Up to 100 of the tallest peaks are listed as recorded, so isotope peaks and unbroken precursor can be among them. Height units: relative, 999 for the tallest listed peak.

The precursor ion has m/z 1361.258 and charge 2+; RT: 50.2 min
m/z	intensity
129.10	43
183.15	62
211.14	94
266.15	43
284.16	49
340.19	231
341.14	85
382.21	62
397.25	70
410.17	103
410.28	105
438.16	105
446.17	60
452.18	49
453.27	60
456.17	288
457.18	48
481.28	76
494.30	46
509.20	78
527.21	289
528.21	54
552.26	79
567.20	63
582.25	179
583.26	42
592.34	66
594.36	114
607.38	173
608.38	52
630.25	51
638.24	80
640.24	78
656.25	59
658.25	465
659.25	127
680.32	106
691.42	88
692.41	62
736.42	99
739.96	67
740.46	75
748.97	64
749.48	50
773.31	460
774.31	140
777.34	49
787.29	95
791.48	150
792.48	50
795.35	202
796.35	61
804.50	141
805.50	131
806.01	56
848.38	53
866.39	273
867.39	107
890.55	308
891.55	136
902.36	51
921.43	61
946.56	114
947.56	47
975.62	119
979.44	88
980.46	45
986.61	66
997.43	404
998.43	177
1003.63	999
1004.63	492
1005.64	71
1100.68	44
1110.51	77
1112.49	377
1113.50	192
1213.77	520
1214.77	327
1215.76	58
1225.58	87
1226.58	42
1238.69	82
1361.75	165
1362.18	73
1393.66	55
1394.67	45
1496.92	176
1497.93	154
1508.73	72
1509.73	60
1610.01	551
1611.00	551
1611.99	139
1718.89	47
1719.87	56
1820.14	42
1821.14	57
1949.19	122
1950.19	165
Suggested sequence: KAPLPANVVLPLPSVLPLEPDGADAMP, confident
Elemental formula: C125H205N29O36S; Monoisotopic mass: 2720.4823 Da; Backbone bonds with an ion: 10 of 26; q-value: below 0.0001; From protein: Metal dependent phosphohydrolase (Amuc_0847, B2UQE5); Protein positions: 328-354; Organism: Akkermansia muciniphila; Stretches of unproven order: K1-L4, P5-V8, P13-V15, P17-L18, P20-P27
Labelled peaks: 1003.63 b10 | 1611.00 b16 isotope | 1610.01 b16 | 1213.77 b12 | 1004.63 b10 isotope | 658.25 y7-18 | 773.31 y8 | 997.43 y10-18 | 1112.49 y11 | 1214.77 b12 isotope | 890.55 b9 | 527.21 internal PDGADA | 456.17 internal PDGAD | 340.19 internal PLE | 1113.50 y11 isotope | 998.43 y10-18 isotope | 1496.92 b15 | 607.38 internal PLPSVL | 1950.19 b19 isotope | 1497.93 b15 isotope | 791.48 b8 | 774.31 y8 isotope | 891.55 b9 isotope | 659.25 y7-18 isotope | 1949.19 b19 | 594.36 internal PANVVL | 410.28 b4 | 211.14 internal PL | 1225.58 y12 | 341.14 internal PDGA | 552.26 internal PLEPD | 481.28 internal PANVV | 740.46 b15-18^2 isotope | 1508.73 y15 | 1005.64 b10 2nd isotope | 397.25 internal LPSV | 739.96 b15-18^2 | 986.61 b10-17 | 592.34 internal PLPANV | 748.97 b15^2 | 183.15 internal PL-28 | 382.21 internal PANV | 1509.73 y15 isotope | 453.27 internal LPLE | 1215.76 b12 2nd isotope | 1821.14 b18 isotope | 1393.66 y14-18 | 528.21 internal PDGADA isotope | 608.38 internal PLPSVL isotope | 902.36 y9 | 792.48 b8 isotope | 284.16 internal PSV | 457.18 internal PDGAD isotope | 494.30 internal PLPSV | 1100.68 b11 | 266.15 internal PSV-18 | 1226.58 y12 isotope | 1820.14 b18

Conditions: Sample species: Akkermansia muciniphila ATCC BAA-835. Sample conditions: strain: MucT (ATCC BAA-835); material: cells; medium: basal medium; treatment: vehicle control; time: 21 h. Proteins were digested with trypsin. Precursors were fragmented using HCD; instrument: Orbitrap Exploris 480.